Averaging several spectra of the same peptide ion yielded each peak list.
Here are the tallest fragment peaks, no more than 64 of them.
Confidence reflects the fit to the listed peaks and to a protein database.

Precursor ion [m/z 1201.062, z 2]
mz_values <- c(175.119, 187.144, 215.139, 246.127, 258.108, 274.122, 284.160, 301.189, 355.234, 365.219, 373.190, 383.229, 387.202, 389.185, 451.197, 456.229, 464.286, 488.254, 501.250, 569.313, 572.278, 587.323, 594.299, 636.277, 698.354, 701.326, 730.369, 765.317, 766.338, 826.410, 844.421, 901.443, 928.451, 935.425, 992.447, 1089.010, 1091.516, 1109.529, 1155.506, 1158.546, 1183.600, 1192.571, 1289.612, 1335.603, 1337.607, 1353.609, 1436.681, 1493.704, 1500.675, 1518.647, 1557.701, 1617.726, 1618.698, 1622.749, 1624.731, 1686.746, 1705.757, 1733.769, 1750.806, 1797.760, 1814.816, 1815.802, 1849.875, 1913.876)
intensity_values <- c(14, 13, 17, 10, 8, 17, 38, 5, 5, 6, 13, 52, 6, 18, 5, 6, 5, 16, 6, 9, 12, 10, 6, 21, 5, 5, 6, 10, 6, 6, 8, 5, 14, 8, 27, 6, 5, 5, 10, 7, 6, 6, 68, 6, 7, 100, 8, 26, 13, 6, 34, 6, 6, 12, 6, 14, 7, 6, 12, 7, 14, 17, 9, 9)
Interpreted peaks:
y1	175.119
a2	187.144
b2	215.139
int. C[+71.0371]V-CO	246.127
int. QE	258.108
int. C[+71.0371]V	274.122
int. C[+71.0371]VV	373.190
y3-CH4SO	387.202
b3	389.185
y3	451.197
b4	488.254
int. C[+71.0371]VVQ	501.250
b5-H2O	569.313
y6-CH4SO	572.278
b5	587.323
y6	636.277
b6-NH3	698.354
y7-CH4SO	701.326
y7	765.317
b7-H2O	826.410
b7	844.421
b8	901.443
y10-CH4SO	928.451
y9	935.425
y10	992.447
y11-CH4SO	1091.516
y11	1155.506
y12-CH4SO	1192.571
y13-CH4SO	1289.612
y13-H2O	1335.603
y13	1353.609
y14-CH4SO	1436.681
y15-CH4SO	1493.704
y14	1500.675
y15	1557.701
y16-CH4SO	1622.749
y16	1686.746
y17-CH4SO	1750.806
y17-NH3	1797.760
y17	1814.816
y17 isotope	1815.802
y18-CH4SO	1849.875
y18	1913.876
Sequence: TLC[+71.0371]VVQEGFPTYGGLEGGAM[+15.9949]ER
Confidence: 0.99
Modifications: propionamide on C3 and oxidation on M20
Calculated monoisotopic mass: 2400.1090 Da
Bonds covered: 15 of 21
Protein: Tryptophanase (tnaA, P0A853)
Protein positions: 296-317
Species: Escherichia coli
Residues whose order the peaks leave open: T1-L2, P10-T11, G14-L15, G17-A19, M20-E21

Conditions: This one is from Escherichia coli. Fragmentation type: HCD.